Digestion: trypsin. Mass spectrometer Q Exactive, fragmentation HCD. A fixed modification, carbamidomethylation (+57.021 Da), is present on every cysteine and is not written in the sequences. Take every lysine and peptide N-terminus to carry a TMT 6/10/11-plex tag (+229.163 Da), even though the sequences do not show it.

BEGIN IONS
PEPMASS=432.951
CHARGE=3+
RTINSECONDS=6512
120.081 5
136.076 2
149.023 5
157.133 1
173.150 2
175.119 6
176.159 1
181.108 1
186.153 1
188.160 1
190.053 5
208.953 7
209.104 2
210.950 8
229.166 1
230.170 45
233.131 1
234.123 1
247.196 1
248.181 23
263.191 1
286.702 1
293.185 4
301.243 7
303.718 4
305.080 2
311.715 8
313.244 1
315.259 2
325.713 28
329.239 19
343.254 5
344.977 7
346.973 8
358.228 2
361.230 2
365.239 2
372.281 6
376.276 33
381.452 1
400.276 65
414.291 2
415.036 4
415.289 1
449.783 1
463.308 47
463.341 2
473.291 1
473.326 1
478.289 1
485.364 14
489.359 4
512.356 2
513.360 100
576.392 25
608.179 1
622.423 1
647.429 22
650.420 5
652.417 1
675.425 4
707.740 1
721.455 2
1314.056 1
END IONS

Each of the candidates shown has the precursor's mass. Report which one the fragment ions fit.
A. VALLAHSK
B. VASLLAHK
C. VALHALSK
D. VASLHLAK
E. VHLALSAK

It is C, VALHALSK. Matched b and y ions: 5 for A, 3 for B, 11 for C, 3 for D and 5 for E.

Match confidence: near certain
Annotation: 376.276 (y1), 463.308 (y2), 576.392 (y3), 647.429 (y4), 329.239 (b1), 400.276 (b2), 513.360 (b3), 650.420 (b4), 325.713 (b4(2+)), 721.455 (b5), 361.230 (b5(2+)), 301.243 (a1), 372.281 (a2), 485.364 (a3), 622.423 (a4), 181.108 (internal HA-CO), 209.104 (internal HA), 230.170 (whole tag)